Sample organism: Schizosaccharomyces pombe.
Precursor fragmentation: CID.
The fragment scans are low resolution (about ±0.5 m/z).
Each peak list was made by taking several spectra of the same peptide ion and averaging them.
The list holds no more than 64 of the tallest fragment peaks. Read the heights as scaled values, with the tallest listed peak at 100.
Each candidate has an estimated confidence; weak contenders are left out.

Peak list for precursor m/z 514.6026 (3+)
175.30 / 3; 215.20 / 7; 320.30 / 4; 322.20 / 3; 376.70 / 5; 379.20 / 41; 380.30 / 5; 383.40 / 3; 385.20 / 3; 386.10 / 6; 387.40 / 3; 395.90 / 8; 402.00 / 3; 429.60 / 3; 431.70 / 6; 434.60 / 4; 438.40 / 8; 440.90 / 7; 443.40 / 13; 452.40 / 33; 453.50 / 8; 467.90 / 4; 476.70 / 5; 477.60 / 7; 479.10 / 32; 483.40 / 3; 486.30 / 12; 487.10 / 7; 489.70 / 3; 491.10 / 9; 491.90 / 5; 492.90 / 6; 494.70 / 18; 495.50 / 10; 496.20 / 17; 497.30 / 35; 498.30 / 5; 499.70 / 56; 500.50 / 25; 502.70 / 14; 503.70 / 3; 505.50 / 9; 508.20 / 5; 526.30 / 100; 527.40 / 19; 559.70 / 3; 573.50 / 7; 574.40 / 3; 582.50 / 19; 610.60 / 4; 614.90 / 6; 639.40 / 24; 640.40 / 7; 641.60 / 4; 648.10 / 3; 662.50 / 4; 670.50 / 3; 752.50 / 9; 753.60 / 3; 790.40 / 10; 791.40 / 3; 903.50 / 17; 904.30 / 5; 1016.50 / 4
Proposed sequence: LM(+15.99)HTYQLLFGFR
How sure: 0.99
Alternatives: none close
Modifications: oxidation on M2
Chemical formula: C73H108N18O17S
Calculated mass: 1540.7861 Da
Share of listed intensity explained: 53%
Protein match: rRNA-processing protein utp23 (utp23, O74862)
Residues: 12-23
Species: Schizosaccharomyces pombe
Order taken from the database: L1-Y5
Peak identities: 175.30 y1; 322.20 y2; 376.70 y6^2+; 379.20 y3; 395.90 b6^2+; 440.90 y7^2+; 443.40 b7-H2O^2+; 452.40 b7^2+; 499.70 b8-H2O^2+; 526.30 y4; 527.40 y4 iso1; 582.50 b9^2+; 639.40 y5; 640.40 y5 iso1; 752.50 y6; 753.60 y6 iso1; 790.40 b6; 791.40 b6 iso1; 903.50 b7; 1016.50 b8